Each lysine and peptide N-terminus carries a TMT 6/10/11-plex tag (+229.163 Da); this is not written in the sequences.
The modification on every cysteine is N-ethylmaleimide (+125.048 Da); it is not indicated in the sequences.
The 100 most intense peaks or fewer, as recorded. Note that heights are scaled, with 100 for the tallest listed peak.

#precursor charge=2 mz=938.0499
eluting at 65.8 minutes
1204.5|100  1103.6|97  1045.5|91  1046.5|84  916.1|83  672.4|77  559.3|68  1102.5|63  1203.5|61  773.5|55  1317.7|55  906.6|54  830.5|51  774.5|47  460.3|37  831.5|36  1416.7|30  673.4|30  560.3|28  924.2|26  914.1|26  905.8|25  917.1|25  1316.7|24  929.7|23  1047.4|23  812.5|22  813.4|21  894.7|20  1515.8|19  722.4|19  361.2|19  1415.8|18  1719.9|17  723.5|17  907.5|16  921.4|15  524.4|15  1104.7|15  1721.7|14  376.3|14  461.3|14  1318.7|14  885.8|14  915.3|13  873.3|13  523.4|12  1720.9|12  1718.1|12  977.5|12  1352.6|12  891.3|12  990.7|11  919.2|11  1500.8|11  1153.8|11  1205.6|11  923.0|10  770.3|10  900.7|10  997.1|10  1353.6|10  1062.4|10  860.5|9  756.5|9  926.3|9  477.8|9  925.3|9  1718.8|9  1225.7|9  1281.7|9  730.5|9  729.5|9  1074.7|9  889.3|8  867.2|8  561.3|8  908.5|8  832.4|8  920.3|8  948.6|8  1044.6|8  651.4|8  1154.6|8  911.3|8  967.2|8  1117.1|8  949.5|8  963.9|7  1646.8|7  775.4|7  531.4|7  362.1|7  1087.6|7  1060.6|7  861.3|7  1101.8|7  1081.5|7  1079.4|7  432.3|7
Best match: MVVITGPPEAQFK
Estimated probability: 0.99
Mods: only the fixed ones; Theoretical neutral mass: 1874.0741 Da; Error: +5.9 ppm; Explained intensity: 35%; Cleavages seen: 11 of 12; Protein's organism: Mus musculus; Measured neutral mass: 1874.085 Da; Order not shown by the fragments: P8-E9
Peak labels: 361.2 b1 | 376.3 y1 | 432.3 a2 | 460.3 b2 | 461.3 b2+i | 523.4 y2 | 531.4 a3 | 559.3 b3 | 560.3 b3+i | 651.4 y3 | 672.4 b4 | 673.4 b4+i | 722.4 y4 | 773.5 b5 | 812.5 b6-H2O | 830.5 b6 | 948.6 y6 | 1045.5 y7 | 1102.5 y8 | 1203.5 y9 | 1316.7 y10 | 1352.6 b11 | 1353.6 b11+i | 1415.8 y11

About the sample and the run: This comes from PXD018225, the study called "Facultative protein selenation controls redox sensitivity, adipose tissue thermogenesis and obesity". The sample analysed here came from Mus musculus. Proteins were subjected to digestion with trypsin. Acquired on LTQ Orbitrap Velos with CID. Fragments were measured at unit resolution, so match them within 0.5 m/z.